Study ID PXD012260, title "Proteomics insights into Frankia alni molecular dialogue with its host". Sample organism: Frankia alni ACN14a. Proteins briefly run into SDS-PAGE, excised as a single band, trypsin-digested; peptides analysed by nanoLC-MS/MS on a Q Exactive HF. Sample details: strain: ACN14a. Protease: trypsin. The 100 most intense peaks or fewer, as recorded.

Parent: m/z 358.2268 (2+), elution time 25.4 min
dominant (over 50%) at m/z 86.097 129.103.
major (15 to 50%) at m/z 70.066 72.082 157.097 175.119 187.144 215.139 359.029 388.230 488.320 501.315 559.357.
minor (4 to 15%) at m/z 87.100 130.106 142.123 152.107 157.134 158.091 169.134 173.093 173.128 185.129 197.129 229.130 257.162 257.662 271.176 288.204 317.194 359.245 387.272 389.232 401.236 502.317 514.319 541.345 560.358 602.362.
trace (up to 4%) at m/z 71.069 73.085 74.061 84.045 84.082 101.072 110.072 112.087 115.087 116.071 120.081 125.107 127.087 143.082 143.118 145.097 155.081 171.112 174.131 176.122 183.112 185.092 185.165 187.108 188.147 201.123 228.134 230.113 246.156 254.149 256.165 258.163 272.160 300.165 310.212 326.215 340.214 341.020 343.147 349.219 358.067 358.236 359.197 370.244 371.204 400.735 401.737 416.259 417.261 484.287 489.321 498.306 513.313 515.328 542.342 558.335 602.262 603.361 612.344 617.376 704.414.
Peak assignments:
- y1, 175.119
- y2, 246.156
- y3, 317.194
- y4, 388.230
- y5, 501.315
- y6, 602.362
- b2, 215.139
- y1-NH3, 158.091
- y2-NH3, 229.130
- y3-NH3, 300.165
- y4-NH3, 371.204
- y5-NH3, 484.287
- b2-H2O, 197.129
- b3-H2O, 310.212
- a2, 187.144
- p-H2O²⁺, 349.219
- internal-AA-CO, 115.087
- internal-AA, 143.082
- internal-LA-CO, 157.134
- internal-LA, 185.129
- internal-LAA, 256.165
- immonium T, 74.061
- immonium L/I, 86.097
- immonium R-NH3, 112.087
- immonium L/I iso1, 87.100
- y1 iso1, 176.122
- a2 iso1, 188.147
- y4 iso1, 389.232
- y5 iso1, 502.317
- y6 iso1, 603.361
ID: LTLAAAR 0.99
PTMs: none | Mass error: +0.3 ppm | Bond coverage: 6 of 6